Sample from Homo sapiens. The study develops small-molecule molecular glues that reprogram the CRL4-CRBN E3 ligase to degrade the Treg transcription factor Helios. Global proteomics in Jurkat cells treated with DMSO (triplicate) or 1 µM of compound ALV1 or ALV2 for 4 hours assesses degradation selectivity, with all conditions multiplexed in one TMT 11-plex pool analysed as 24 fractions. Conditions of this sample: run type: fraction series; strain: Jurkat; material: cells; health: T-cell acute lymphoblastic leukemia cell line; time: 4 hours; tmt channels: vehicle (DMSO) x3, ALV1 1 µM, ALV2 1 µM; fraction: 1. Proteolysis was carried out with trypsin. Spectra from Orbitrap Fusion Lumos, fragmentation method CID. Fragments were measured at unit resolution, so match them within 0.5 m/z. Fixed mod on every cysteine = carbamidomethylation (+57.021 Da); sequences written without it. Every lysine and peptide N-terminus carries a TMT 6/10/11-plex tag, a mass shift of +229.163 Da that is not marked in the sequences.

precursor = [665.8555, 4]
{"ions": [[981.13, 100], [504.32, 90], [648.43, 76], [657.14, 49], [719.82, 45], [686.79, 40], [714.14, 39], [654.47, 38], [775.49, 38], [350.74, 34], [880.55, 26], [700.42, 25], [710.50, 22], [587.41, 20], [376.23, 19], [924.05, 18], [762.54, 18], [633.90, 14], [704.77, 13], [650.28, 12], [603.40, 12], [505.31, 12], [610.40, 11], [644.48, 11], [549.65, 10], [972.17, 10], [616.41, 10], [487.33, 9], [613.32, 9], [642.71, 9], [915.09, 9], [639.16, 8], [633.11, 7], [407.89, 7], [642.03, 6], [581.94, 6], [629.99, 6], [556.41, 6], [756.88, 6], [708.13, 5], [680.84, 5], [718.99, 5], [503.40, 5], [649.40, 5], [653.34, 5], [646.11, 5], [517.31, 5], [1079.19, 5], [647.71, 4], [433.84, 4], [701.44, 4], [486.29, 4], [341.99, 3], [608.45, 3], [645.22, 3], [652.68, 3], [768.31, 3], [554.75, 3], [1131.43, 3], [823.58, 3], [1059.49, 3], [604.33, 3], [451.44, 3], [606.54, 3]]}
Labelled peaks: y4++ at 350.74, y1 at 376.23, y5++ at 407.89, y6++ at 451.44, y2-H2O at 486.29, y2 at 504.32, y2 M+1 at 505.31, b13+++ at 549.65, y8++ at 556.41, b14+++ at 587.41, y3 at 603.40, y3 M+1 at 604.33, b15+++ at 616.41, b16+++ at 654.47, b17+++ at 686.79, y4 at 700.42, y4 M+1 at 701.44, b11++ at 718.99, b18+++ at 719.82, b19+++ at 762.54, b12++ at 775.49, b14++ at 880.55, b15-H2O++ at 915.09, b15++ at 924.05, b16-H2O++ at 972.17, b16++ at 981.13, b18++ at 1079.19
Likeliest peptide: SSHAVCNAQHDLPLSNPVQK (almost certain, 99%)
PTMs: only the fixed ones; Monoisotopic mass: 2659.3906 Da; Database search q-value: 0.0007; Source protein: G kinase-anchoring protein 1 (GKAP1, Q5VSY0); Location: 85-104; Observed mass: 2659.393 Da